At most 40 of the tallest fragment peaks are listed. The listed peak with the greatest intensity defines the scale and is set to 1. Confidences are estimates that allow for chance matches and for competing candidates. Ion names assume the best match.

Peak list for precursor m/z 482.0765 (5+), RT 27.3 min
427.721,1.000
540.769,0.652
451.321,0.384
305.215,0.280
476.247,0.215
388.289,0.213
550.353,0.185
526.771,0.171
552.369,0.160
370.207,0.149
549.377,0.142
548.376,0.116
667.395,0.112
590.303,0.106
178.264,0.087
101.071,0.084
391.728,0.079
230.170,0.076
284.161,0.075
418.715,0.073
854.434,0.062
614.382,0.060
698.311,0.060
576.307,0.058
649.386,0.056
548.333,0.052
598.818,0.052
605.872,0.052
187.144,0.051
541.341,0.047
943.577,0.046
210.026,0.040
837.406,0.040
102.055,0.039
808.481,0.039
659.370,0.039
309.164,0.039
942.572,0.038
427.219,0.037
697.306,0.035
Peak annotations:
ion	m/z
b4^2	427.721
b6^2	540.769
y1	451.321
whole tag	305.215
b5^2	476.247
y4^2	550.353
y2	552.369
b3^2	370.207
y3	667.395
b7^2	590.303
Q immonium	101.071
b4-18^2	418.715
b4	854.434
y5^2	614.382
y3-18	649.386
int(K(+304.21)D)	548.333
y5-17^2	605.872
b4-17	837.406
E immonium	102.055
Top hit: (+304.21)-RYDDPEVQK(+304.21)DTK(+304.21) 99%
Modifications: a TMTpro tag on the N-terminus, a TMTpro tag on K9 and a TMTpro tag on K12; Formula: C87[13C]21H175N21[15N]6O33; Theoretical neutral mass: 2405.3372 Da; Precursor mass error: +3.7 ppm; Explained intensity: 71%; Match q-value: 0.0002; Protein match: Stress-70 protein, mitochondrial (Hspa9, P38647); Position in protein: 127-138; Protein's organism: Mus musculus; Neutral mass: 2405.346 Da; Order not fixed by the main ion series: R1-D3

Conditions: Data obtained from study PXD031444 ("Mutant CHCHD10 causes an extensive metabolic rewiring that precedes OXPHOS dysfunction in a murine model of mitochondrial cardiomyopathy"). The biological source of the sample is Mus musculus. Conditions of this sample: material: heart. enzyme=trypsin. Acquired on Orbitrap Fusion Lumos with HCD.